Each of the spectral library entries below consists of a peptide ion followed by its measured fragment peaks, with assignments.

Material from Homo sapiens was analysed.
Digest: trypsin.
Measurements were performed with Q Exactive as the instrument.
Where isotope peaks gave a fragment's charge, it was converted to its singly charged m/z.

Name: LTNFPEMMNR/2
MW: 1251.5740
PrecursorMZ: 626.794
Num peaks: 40
147.112 10
173.092 9
175.118 16 y(1)
181.096 7
185.164 6
187.143 15 a(2)
197.127 10 b(2)-H2O
201.122 7
212.102 7
215.138 12 b(2)
216.097 7
234.123 13
244.164 8
249.158 23
263.135 7
268.164 27
277.153 14
286.174 8
290.144 8
292.127 14
311.169 13 b(3)-H2O
329.181 9 b(3)
405.212 7
532.269 10
551.245 8 y(4)
603.308 20
680.287 6 y(5)
704.353 65
717.364 19
777.333 100
777.339 10 y(6)
802.497 13
803.414 61
924.399 19 y(7)
930.559 6
966.484 49
1038.448 30 y(8)
1079.570 16
1307.685 16
1470.749 7
Match probability: 99%

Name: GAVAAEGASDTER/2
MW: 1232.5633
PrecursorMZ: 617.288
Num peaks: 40
147.112 8
171.112 4 int(AV)
175.118 24 y(1)
183.112 10
197.128 4
200.102 4
201.122 25
215.139 5
228.134 46 b(3)
229.117 27
242.150 4 int(AVA)
243.132 5
253.092 4
254.149 5
262.145 11
271.139 14
271.173 7
299.170 18 b(4)
342.211 10 a(5)
370.207 5 b(5)
375.222 9
386.239 18
391.193 10
405.208 14 y(3)
504.275 73
511.229 4
520.236 5 y(4)
559.347 9
599.344 9
600.285 5
607.267 26 y(5)
633.317 26
678.305 15 y(6)
732.385 20
735.323 100 y(7)
846.359 9 y(8)-H2O
864.365 75 y(8)
935.405 80 y(9)
1006.438 64 y(10)
1118.531 86
Match probability: 99%